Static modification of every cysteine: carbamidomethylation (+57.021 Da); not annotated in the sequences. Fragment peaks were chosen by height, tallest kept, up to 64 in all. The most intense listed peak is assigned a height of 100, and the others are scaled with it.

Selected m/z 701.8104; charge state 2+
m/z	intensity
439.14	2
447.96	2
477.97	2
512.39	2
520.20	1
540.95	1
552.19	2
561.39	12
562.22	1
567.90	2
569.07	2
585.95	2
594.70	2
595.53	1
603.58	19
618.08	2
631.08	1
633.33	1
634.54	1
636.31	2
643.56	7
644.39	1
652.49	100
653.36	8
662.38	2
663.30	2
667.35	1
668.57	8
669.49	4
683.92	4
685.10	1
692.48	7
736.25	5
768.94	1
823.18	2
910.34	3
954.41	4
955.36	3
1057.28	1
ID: NSGSFSSPSIS[Phospho]PR
Chance of being right: 85%
Alternatives: none close
Modified residues: phosphorylation on S11
Molecular formula: C55H88N17O24P
Monoisotopic mass: 1401.5926 Da
Error: +9.7 ppm
Share of listed intensity explained: 47%
Observed mass: 1401.606 Da
Stretches of unproven order: N1-F5, S6-I10, S11-R13
Peak labels: 439.14 = y3, 910.34 = y8, 652.49 = precursor-H3PO4^2

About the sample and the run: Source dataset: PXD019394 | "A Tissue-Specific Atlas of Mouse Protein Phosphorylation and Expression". The analysed material came from Mus musculus. Experimental condition: run type: fraction series; material: testis; extract: phosphopeptides, SCX-IMAC enrichment; fraction: 5. Protein digestion was performed with trypsin. MS instrument: LTQ Orbitrap | fragmentation: CID. Low-resolution MS/MS; allow 0.5 m/z on fragment masses.